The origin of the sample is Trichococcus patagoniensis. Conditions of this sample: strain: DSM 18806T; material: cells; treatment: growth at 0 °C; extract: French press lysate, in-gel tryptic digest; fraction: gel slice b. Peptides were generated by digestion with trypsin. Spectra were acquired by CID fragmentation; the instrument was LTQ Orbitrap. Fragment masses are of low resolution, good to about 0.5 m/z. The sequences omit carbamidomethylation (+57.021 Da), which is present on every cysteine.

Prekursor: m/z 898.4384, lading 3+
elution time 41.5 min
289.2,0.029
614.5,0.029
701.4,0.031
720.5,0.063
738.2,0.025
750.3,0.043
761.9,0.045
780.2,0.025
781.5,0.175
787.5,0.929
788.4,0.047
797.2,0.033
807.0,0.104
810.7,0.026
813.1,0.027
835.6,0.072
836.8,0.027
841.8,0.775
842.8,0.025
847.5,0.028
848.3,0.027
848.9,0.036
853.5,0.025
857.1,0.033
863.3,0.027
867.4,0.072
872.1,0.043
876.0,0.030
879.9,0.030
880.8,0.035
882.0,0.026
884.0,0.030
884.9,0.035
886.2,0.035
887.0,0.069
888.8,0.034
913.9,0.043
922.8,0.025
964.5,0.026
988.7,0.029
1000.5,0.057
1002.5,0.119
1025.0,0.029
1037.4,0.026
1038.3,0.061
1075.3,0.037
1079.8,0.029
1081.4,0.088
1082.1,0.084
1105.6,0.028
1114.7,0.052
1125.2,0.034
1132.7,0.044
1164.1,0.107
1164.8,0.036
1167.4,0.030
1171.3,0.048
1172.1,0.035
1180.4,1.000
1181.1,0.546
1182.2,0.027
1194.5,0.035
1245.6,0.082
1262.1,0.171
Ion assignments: 781.5 [y22-18^3], 787.5 [y22^3 or b8-18], 841.8 [y23^3], 853.5 [b16^2], 1002.5 [y18^2], 1081.4 [y20^2], 1180.4 [y22^2], 1262.1 [y23^2]
Suggested sequence: GIYPTSAN[Deamidated]FSTDLHSIGQSIQDGQR
Certainty: 30%
Next best: GIYPTSANFSTDLHSIGQSIQ[Deamidated]DGQR - 5%
The fragments leave the site open.
Observed mass: 2692.293 Da